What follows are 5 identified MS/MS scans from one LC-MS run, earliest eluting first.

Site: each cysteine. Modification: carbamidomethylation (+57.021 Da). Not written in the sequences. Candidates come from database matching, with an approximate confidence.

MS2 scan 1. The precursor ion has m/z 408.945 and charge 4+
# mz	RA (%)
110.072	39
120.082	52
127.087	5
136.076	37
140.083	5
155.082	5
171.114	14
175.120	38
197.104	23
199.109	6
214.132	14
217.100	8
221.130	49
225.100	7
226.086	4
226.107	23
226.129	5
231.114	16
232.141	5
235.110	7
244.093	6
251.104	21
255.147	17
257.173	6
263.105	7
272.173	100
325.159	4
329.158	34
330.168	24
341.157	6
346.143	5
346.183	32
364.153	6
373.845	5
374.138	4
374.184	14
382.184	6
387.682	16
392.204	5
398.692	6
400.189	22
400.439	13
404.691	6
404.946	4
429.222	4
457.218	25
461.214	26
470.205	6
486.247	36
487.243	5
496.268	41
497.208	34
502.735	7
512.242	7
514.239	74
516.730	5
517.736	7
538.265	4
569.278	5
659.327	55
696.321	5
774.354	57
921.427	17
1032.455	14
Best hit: GRDQGPTFDYSHPR
ID confidence: 99%
Intensity explained: 75%
Taxon: Homo sapiens
Matched peaks: 110.072 is imm H, 120.082 is imm F, 127.087 is int(GP-CO), 136.076 is imm Y, 155.082 is int(GP), 171.114 is int(PT-CO), 175.120 is y1, 197.104 is b2-NH3, 199.109 is int(PT), 214.132 is b2, 225.100 is int(SH), 235.110 is int(FD-CO), 244.093 is int(DQ), 251.104 is int(YS), 255.147 is y2-NH3, 263.105 is int(FD), 272.173 is y2, 329.158 is b3, 330.168 is y5(2+), 346.143 is int(TFD-H2O), 364.153 is int(TFD), 373.845 is y9(3+), 387.682 is y6(2+), 392.204 is y3-NH3, 404.691 is precursor-NH3(4+), 404.946 is precursor-NH3(4+)+i, 429.222 is a4, 457.218 is b4, 461.214 is y7(2+), 486.247 is a5, 496.268 is y4, 497.208 is b5-NH3, 502.735 is y8-H2O(2+), 514.239 is b5, 659.327 is y5, 774.354 is y6, 921.427 is y7

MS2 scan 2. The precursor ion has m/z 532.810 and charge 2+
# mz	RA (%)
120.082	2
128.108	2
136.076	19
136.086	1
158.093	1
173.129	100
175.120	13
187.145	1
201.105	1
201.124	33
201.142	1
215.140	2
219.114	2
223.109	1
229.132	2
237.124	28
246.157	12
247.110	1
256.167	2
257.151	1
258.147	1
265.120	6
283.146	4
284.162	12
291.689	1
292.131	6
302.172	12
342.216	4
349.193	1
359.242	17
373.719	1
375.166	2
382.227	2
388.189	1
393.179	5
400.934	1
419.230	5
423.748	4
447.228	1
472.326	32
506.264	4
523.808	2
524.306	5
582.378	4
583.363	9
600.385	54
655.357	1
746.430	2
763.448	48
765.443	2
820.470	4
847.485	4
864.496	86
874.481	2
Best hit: SLTYQLLAR
ID confidence: 99%
Intensity explained: 91%
Taxon: Homo sapiens
Matched peaks: 136.076 is imm Y, 158.093 is y1-NH3, 173.129 is a2, 175.120 is y1, 187.145 is int(LT-CO), 201.124 is b2, 215.140 is int(LT), 229.132 is y2-NH3, 237.124 is int(TY-CO), 246.157 is y2, 247.110 is int(TY-H2O), 265.120 is int(TY), 284.162 is b3-H2O, 292.131 is int(YQ), 302.172 is b3, 342.216 is y3-NH3, 359.242 is y3, 373.719 is y6-NH3(2+), 375.166 is int(TYQ-H2O), 382.227 is y6(2+), 393.179 is int(TYQ), 423.748 is y7-H2O(2+), 447.228 is b4-H2O, 472.326 is y4, 506.264 is int(LTYQ), 523.808 is precursor-H2O(2+), 583.363 is y5-NH3, 600.385 is y5, 763.448 is y6, 864.496 is y7

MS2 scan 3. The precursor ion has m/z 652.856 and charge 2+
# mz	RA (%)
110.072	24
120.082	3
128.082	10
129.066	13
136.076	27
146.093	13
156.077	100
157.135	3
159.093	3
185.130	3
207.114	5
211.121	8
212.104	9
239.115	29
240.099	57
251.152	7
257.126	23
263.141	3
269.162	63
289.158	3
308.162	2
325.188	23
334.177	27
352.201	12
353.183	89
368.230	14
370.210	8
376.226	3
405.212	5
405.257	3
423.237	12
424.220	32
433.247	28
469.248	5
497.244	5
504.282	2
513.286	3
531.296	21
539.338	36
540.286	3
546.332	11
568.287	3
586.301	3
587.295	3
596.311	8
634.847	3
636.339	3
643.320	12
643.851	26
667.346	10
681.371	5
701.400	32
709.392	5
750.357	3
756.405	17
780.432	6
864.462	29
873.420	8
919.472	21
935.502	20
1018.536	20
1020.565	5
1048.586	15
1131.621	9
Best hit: QQLAYGIYVIH
ID confidence: 99%
Intensity explained: 79%
Taxon: Homo sapiens
Matched peaks: 110.072 is imm H, 136.076 is imm Y, 156.077 is y1, 157.135 is int(LA-CO), 185.130 is int(LA), 239.115 is b2-H2O, 240.099 is b2-NH3, 251.152 is y2-H2O, 257.126 is b2, 263.141 is int(YV), 269.162 is y2, 334.177 is int(YGI), 352.201 is b3-H2O, 353.183 is b3-NH3, 368.230 is y3, 370.210 is b3, 376.226 is int(IYV), 405.212 is int(LAYG), 423.237 is b4-H2O, 424.220 is b4-NH3, 433.247 is int(GIYV), 497.244 is int(YGIY), 513.286 is y4-H2O, 531.296 is y4, 586.301 is b5-H2O, 643.320 is b6-H2O, 643.851 is precursor-H2O(2+), 701.400 is y6, 756.405 is b7-H2O, 864.462 is y7, 919.472 is b8-H2O, 935.502 is y8, 1018.536 is b9-H2O, 1048.586 is y9, 1131.621 is b10-H2O

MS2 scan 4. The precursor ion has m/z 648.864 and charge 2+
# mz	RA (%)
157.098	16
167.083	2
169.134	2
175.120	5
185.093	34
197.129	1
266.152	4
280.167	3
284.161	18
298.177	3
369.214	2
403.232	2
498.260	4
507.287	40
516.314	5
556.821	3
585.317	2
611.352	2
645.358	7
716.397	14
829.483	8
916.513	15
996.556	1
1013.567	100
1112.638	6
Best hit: SPVPSLAEIVER
ID confidence: 99%
Intensity explained: 98%
Taxon: Homo sapiens
Matched peaks: 157.098 is a2, 167.083 is b2-H2O, 169.134 is int(PV-CO), 175.120 is y1, 185.093 is b2, 197.129 is int(PV), 266.152 is b3-H2O, 280.167 is int(PSL-H2O), 284.161 is b3, 298.177 is int(PSL), 369.214 is int(PSLA), 403.232 is y3, 498.260 is int(PSLAE), 507.287 is y9(2+), 516.314 is y4, 556.821 is y10(2+), 645.358 is y5, 716.397 is y6, 829.483 is y7, 916.513 is y8, 1013.567 is y9, 1112.638 is y10

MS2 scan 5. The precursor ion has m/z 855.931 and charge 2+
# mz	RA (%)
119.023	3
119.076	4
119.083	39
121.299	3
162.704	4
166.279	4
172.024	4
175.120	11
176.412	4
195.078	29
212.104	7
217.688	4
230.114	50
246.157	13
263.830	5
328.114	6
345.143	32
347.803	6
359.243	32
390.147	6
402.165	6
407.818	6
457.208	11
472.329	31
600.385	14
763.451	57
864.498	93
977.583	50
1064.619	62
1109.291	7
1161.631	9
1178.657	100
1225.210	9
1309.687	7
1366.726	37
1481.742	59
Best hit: TQDGMNSLTYQLLAR
ID confidence: 99%
Intensity explained: 83%
Taxon: Homo sapiens
Matched peaks: 175.120 is y1, 212.104 is b2-H2O, 230.114 is b2, 246.157 is y2, 328.114 is b3-NH3, 345.143 is b3, 359.243 is y3, 390.147 is int(GMNS), 402.165 is b4, 472.329 is y4, 600.385 is y5, 763.451 is y6, 864.498 is y7, 977.583 is y8, 1064.619 is y9, 1161.631 is y10-NH3, 1178.657 is y10, 1309.687 is y11, 1366.726 is y12, 1481.742 is y13

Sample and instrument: Taxonomy: Homo sapiens. The technique used to fragment the peptides was HCD.